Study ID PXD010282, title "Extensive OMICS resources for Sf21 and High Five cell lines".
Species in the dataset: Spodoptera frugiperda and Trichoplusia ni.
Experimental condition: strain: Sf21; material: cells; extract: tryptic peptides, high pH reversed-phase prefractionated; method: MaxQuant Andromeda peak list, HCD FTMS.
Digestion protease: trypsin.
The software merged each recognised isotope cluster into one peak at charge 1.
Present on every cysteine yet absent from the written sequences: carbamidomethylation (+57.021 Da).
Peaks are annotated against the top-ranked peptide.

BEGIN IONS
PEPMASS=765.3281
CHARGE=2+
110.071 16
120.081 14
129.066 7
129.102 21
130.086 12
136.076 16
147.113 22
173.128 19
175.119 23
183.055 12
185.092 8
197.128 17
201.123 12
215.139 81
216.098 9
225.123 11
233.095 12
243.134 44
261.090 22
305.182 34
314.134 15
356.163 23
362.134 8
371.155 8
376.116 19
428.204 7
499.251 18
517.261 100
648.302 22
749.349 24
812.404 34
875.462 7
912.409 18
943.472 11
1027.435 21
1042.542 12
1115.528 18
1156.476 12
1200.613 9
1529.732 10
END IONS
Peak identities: 147.113 y_1 +K | 305.182 y_3 +GT | 517.261 y_5 +PD | 648.302 y_6 +M | 749.349 y_7 +T | 912.409 y_8 +Y | 1027.435 y_9 +D | 1156.476 y_10 +E | 243.134 b_2 +EL | 129.102 y_1-H2O | 130.086 y_1-NH3 | 499.251 y_5-H2O | 225.123 b_2-H2O | 356.163 b_3-H2O | 215.139 a_2 | 233.095 int TM | 261.090 int ME | 371.155 int PDGT | 376.116 int MED | 136.076 imm Y
Suggested sequence: ELMEDYTMPDGTK, 99%
Molecular formula: C64H100N14O25S2
Calculated mass: 1528.6425 Da
Precursor error: -0.6 ppm
Cleavages seen: 9 of 12
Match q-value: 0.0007
Order not shown by the fragments: E1-L2, P9-D10, G11-T12